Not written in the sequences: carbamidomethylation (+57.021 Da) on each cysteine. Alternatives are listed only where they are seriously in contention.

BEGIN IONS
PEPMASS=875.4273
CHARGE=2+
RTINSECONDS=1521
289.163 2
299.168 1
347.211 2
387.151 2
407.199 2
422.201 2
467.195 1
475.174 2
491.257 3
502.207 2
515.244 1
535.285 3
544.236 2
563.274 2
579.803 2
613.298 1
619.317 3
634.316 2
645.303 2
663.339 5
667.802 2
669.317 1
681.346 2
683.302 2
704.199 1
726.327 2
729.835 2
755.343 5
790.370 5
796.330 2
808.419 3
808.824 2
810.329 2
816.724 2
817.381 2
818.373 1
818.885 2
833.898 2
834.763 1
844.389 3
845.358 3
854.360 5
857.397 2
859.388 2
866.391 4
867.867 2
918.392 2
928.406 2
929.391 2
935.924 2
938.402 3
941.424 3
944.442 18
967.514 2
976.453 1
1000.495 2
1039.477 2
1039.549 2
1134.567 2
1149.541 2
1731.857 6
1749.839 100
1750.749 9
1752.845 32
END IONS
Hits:
1) YKDGVFVGQHGSWNR (probable, 90%)
Error: +1.0 ppm | Matched intensity: 8% | Backbone bonds with an ion: 5 of 14 | Source protein: L-sorbosone dehydrogenase (CCNA_00817, A0A0H3C4N5) | Organism: Caulobacter vibrioides | Residues whose order the peaks leave open: Y1-K2, G4-V5, F6-V7, G8-W13, N14-R15
Fragment matches: y2 (289.163), b3 (407.199), a5 (535.285), b5 (563.274), y12-H2O 2+ (663.339), y13 2+ (729.835), y7-H2O (866.391), y8 (941.424)

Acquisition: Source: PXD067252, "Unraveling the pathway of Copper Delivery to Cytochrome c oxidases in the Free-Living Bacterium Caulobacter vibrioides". The specimen is from Caulobacter vibrioides NA1000. Sample details: strain: NA1000; material: whole cells. Protein digestion was performed with trypsin. The spectra were recorded on timsTOF Pro.